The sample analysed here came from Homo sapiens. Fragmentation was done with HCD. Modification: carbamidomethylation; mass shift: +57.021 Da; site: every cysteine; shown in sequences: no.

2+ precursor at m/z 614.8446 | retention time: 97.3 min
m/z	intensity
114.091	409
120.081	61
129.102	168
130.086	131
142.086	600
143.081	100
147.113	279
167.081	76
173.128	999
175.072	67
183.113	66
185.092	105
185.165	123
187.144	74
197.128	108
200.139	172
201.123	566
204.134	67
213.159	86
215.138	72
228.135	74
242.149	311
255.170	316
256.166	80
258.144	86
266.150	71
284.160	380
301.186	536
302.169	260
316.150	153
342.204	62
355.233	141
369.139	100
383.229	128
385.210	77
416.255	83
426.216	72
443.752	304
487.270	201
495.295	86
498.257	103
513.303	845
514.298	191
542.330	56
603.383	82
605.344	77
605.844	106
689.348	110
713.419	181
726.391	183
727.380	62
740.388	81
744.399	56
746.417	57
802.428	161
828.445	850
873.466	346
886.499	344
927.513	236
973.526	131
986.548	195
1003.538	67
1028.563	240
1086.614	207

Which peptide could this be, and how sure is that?
SLTVDVTPPTAK
Probability correct: 99%

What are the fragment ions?
  129.102 y1-H2O
  130.086 y1-NH3
  147.113 y1
  173.128 a2
  183.113 b2-H2O
  187.144 internal-LT-CO
  197.128 internal-LT-H2O
  200.139 y2-H2O
  201.123 b2
  215.138 internal-LT
  284.160 b3-H2O
  301.186 y3-H2O
  302.169 b3
  316.150 internal-TVD
  383.229 b4-H2O
  416.255 y4
  495.295 y5-H2O
  498.257 b5-H2O
  513.303 y5
  713.419 y7
  828.445 y8
  927.513 y9
  1028.563 y10

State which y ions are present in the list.
y1, y4, y5, y7, y8, y9 and y10.

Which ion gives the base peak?
The peak at m/z 173.128 is the ion a2, which here means the first 2 residues (SL), charge 1+, minus CO.

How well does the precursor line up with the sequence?
The calculated value is m/z 614.8428, and the resulting error is +2.9 ppm.

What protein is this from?
Golgi reassembly-stacking protein 2 (GORASP2, Q9H8Y8), residues 409 to 420.